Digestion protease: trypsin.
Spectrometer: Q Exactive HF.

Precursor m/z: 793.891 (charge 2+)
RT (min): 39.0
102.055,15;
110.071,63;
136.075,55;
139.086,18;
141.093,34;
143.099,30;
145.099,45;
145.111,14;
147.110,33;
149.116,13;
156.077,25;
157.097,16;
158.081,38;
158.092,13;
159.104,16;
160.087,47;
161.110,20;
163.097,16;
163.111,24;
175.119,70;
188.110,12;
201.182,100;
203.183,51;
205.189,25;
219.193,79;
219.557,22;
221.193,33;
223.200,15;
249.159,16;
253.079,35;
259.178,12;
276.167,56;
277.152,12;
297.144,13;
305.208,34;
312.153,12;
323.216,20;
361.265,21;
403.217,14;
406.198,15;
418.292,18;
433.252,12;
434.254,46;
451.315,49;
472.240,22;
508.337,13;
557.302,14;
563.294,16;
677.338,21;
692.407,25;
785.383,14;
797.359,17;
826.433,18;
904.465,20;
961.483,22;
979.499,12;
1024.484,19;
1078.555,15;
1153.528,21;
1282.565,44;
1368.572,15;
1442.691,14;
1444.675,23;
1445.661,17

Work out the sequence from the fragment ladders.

Converting the precursor at m/z 793.891 (2+) to neutral mass gives 1585.767 Da.

y-ion ladder, read starting at the C-terminus, from H2O plus a proton (19.018):
y1 175.119: +156.101 = R
y2 276.167: +101.048 = T
y? 797.359: +521.192 = a gap, not read here
y? 1024.484: +227.125 = a gap consistent with A + R, or L/I + N, or Q + V
y? 1153.528: +129.044 = E
MH+ exceeds the last y ion by 433.25, corresponding to E with the terminal +304.21

b ladder, starting at 1.007 for a proton, read from the N-terminus:
b1 434.254: +433.247 = E with the terminal +304.21
b2 563.294: +129.040 = E
b3 677.338: +114.044 = N
b5 904.465: +227.127 = a gap consistent with A + R, or L/I + N, or Q + V

Joining the ladders at b 677.338 and y 797.359: 113.08 = L/I
Joining the ladders at b 904.465 and y 797.359: 114.04 = N
Joining the ladders at b 904.465 and y 276.167: 407.15 = a gap, not read here

What the steps support is [iTRAQ8plex]-EENLN[407.15]TR; they leave the rest open. L = Leu or Ile.

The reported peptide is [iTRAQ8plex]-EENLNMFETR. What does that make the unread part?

MFE weighs 407.151, for the gap of 407.15.
The whole peptide comes to 1585.771 Da, against 1585.767 measured.

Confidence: confident, 99%
Marked peaks:
immonium E	102.055
y1-NH3	158.092
y1	175.119
y2	276.167
b1	434.254
b2	563.294
b3	677.338
p-NH3^2+	785.383
y6	797.359
b5	904.465
y8	1024.484
y9	1153.528